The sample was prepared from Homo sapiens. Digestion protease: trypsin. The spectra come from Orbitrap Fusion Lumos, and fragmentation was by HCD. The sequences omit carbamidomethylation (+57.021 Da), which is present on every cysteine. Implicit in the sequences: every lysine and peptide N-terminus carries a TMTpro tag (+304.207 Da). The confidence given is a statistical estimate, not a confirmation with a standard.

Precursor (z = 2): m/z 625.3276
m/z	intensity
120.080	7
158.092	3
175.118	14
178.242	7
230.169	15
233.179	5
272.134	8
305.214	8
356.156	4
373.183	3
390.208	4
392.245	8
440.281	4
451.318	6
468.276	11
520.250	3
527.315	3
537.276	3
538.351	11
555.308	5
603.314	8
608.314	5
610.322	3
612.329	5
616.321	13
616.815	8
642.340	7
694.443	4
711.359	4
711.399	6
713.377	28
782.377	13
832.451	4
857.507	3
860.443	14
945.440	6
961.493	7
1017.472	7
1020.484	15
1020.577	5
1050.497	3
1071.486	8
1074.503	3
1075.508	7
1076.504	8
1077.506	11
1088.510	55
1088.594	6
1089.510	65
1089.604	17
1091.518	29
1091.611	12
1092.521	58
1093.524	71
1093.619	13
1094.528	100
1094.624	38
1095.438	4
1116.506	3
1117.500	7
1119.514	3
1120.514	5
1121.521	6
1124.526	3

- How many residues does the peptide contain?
  It has 8 residues.

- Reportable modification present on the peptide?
  Modifications to report: none.

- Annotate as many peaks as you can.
  y1 +R at 175.118, y3 +TN at 390.208, y4 +F at 537.276, y5 +A at 608.314, y7 +SS at 782.377, b1 +Y at 468.276, b2 +S at 555.308, b3 +S at 642.340, b4 +A at 713.377, b5 +F at 860.443, b6 +T at 961.493, y1-17 at 158.092, y2-17 at 272.134, y3-17 at 373.183, y4-17 at 520.250, a1 at 440.281, a2 at 527.315, a5 at 832.451, precursor-18^2+ at 616.321, precursor-17^2+ at 616.815, immonium F at 120.080, intact tag at 305.214

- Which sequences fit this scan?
  YSSAFTNR
Estimated confidence: high

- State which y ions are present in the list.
  y1, y3, y4, y5 and y7.

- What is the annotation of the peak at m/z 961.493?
  m/z 961.493, ion b6, the first 6 residues (YSSAFT), charge 1+.